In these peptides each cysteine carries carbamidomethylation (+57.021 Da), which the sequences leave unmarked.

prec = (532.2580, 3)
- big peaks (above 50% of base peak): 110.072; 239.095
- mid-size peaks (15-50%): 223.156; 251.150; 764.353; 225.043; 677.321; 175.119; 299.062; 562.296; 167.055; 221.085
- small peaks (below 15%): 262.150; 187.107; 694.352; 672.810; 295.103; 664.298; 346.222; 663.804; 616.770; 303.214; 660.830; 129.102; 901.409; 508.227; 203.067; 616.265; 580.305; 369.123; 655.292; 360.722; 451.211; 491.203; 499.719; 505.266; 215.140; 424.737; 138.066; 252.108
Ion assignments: 175.12 is y(1) | 562.30 is y(5) | 677.32 is y(6) | 764.35 is y(7) | 901.41 is y(8) | 451.21 is y(8) 2+ | 508.23 is y(9) 2+ | 616.27 is y(11) 2+ | 672.81 is y(12) 2+ | 251.15 is b(2) | 580.31 is b(5) | 694.35 is b(6) | 499.72 is y(9)-NH3 2+ | 663.80 is y(12)-H2O 2+ | 664.30 is y(12)-NH3 2+ | 346.22 is b(3)-H2O | 223.16 is a(2) | 203.07 is int(SD) | 215.14 is int(LT) | 252.11 is int(NH) | 110.07 is immonium H
Top hit: HLLTDNHSDSATQR (very high)
Modified residues: none
Chemical formula: C64H103N23O25
Mass error: +1.6 ppm
Matched intensity: 60%
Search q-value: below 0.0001
From protein: ATP-dependent helicase (FRAAL3782, Q0RJ87)

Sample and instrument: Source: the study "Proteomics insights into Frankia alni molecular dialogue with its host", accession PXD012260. The sample is from Frankia alni ACN14a. The sample: strain: ACN14a. The protein sample was treated with trypsin for digestion. The data come from Q Exactive.